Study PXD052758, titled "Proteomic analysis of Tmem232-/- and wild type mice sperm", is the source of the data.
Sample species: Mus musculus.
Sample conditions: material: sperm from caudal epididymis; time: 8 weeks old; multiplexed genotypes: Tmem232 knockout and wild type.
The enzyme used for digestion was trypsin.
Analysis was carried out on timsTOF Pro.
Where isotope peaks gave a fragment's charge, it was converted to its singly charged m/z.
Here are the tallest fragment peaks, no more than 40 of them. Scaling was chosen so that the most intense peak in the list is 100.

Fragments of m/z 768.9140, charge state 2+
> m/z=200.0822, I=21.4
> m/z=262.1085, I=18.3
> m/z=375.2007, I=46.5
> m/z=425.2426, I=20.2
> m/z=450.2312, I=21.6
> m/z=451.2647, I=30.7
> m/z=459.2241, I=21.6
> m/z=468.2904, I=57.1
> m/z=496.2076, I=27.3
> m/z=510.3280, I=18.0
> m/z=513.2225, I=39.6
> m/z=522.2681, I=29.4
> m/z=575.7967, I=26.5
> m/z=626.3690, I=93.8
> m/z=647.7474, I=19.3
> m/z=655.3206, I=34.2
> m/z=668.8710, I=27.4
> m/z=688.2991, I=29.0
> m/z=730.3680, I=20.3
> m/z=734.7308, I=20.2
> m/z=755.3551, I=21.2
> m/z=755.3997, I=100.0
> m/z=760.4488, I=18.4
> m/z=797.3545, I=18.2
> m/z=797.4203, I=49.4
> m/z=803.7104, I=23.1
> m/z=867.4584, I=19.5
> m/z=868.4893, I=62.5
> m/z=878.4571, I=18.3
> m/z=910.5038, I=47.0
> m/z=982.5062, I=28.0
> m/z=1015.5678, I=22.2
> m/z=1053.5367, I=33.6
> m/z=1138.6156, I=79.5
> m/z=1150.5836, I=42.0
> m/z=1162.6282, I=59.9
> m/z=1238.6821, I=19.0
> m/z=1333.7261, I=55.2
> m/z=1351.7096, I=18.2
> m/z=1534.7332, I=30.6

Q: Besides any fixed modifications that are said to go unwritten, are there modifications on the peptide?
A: No reportable modification.

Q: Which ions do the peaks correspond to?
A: 468.2904 [y4] | 626.3690 [y6 +SA] | 755.3997 [y7 +E] | 868.4893 [y8 +L] | 1015.5678 [y9 +F] | 1162.6282 [y10 +F] | 375.2007 [b3 +NFL] | 522.2681 [b4 +F] | 451.2647 [y4-NH3]

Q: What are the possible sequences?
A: NFLFFLESAPPVR
How sure: 0.99

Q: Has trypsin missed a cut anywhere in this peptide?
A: It has none.

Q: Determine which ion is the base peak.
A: That's y7 at m/z 755.3997, in other words the last 7 residues (ESAPPVR), charge 1+.

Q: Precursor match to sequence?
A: The deviation from the calculated m/z of 768.9141 is -0.1 ppm.

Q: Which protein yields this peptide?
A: Indoleamine 2,3-dioxygenase 1 (Ido1, P28776), residues 309 to 321.